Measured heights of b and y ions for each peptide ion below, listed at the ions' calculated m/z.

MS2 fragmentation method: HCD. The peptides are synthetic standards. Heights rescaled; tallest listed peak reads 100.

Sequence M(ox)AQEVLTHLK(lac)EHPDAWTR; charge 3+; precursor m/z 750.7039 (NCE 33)
1562.771 : 11% = y12+
1461.723 : 12% = y11+
1368.683 : 6% = b11+
1324.664 : 31% = y10+
1211.580 : 49% = y9+
1052.035 : 17% = y17++
1016.516 : 41% = y16++
1011.464 : 30% = y8+
952.487 : 53% = y15++
887.965 : 48% = y14++
882.422 : 44% = y7+
838.431 : 68% = y13++
781.889 : 48% = y12++
745.363 : 100% = y6+
731.365 : 66% = y11++
662.836 : 20% = y10++
648.310 : 11% = y5+
606.294 : 8% = y9++
575.249 : 5% = b5+
533.283 : 57% = y4+
476.181 : 22% = b4+
441.714 : 8% = y7++
373.185 : 19% = y6++
347.138 : 36% = b3+
276.167 : 13% = y2+
219.080 : 33% = b2+
175.119 : 38% = y1+

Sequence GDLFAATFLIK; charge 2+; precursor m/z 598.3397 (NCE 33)
1023.624 : 4% = y9+
910.540 : 62% = y8+
763.471 : 100% = y7+
692.434 : 60% = y6+
621.397 : 26% = y5+
520.349 : 18% = y4+
504.245 : 4% = b5+
433.208 : 5% = b4+
373.281 : 21% = y3+
286.140 : 55% = b3+
260.197 : 26% = y2+
173.056 : 11% = b2+
147.113 : 24% = y1+

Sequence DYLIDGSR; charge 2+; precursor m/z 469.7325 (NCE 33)
660.367 : 87% = y6+
547.283 : 100% = y5+
434.199 : 61% = y4+
392.182 : 10% = b3+
319.172 : 84% = y3+
279.098 : 62% = b2+
262.151 : 1% = y2+
175.119 : 31% = y1+

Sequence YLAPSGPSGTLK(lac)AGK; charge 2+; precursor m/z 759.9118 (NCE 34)
1244.652 : 2% = b12+
1242.669 : 27% = y13+
1171.632 : 82% = y12+
1074.579 : 68% = y11+
987.547 : 63% = y10+
930.525 : 58% = y9+
833.473 : 15% = y8+
746.441 : 19% = y7+
689.419 : 7% = y6+
621.838 : 27% = y13++
588.372 : 13% = y5+
586.320 : 100% = y12++
537.793 : 2% = y11++
494.277 : 12% = y10++
475.287 : 19% = y4+
465.766 : 18% = y9++
348.192 : 16% = b3+
277.155 : 89% = b2+
275.171 : 30% = y3+
204.134 : 17% = y2+
147.113 : 11% = y1+

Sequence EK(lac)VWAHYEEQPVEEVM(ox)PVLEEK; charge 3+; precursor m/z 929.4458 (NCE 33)
1414.713 : 21% = y12+
1372.617 : 62% = b10+
1244.558 : 48% = b9+
1218.592 : 29% = y10+
1115.516 : 26% = b8+
986.473 : 26% = b7+
861.439 : 32% = y7+
823.410 : 17% = b6+
714.403 : 100% = y6+
518.282 : 47% = y4+
429.234 : 27% = b3+
405.198 : 19% = y3+
330.166 : 52% = b2+
276.155 : 28% = y2+
147.113 : 35% = y1+

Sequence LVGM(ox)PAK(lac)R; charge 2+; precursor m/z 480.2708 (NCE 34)
846.450 : 15% = y7+
747.382 : 54% = y6+
543.325 : 100% = y4+
446.272 : 4% = y3+
417.217 : 5% = b4+
375.235 : 6% = y2+
272.166 : 9% = y4++
270.181 : 24% = b3+
213.160 : 17% = b2+
175.119 : 65% = y1+

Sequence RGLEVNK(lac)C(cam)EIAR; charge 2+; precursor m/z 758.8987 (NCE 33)
1360.689 : 12% = y11+
869.484 : 22% = b7+
680.848 : 6% = y11++
669.368 : 17% = b6+
555.325 : 11% = b5+
488.283 : 6% = y4+
456.257 : 30% = b4+
435.246 : 21% = b7++
359.240 : 38% = y3+
246.156 : 13% = y2+
175.119 : 100% = y1+

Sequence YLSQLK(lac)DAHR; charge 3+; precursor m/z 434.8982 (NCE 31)
1026.533 : 7% = y8+
939.501 : 8% = y7+
811.442 : 85% = y6+
805.445 : 1% = b6+
698.358 : 81% = y5+
605.329 : 6% = b5+
570.312 : 29% = y9++
513.770 : 98% = y8++
498.242 : 100% = y4+
496.258 : 8% = b8++
492.245 : 4% = b4+
470.254 : 9% = y7++
406.225 : 38% = y6++
383.215 : 46% = y3+
364.187 : 9% = b3+
349.683 : 7% = y5++
312.178 : 25% = y2+
277.155 : 33% = b2+
249.625 : 2% = y4++
192.111 : 6% = y3++
175.119 : 71% = y1+
156.593 : 1% = y2++

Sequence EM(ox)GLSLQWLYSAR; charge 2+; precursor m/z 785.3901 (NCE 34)
1293.695 : 55% = y11+
1236.674 : 9% = y10+
1123.589 : 100% = y9+
1036.557 : 40% = y8+
923.473 : 55% = y7+
795.415 : 72% = y6+
609.336 : 30% = y5+
496.251 : 52% = y4+
462.240 : 4% = y7++
334.107 : 16% = b3+
333.188 : 33% = y3+
277.085 : 13% = b2+
246.156 : 12% = y2+
175.119 : 78% = y1+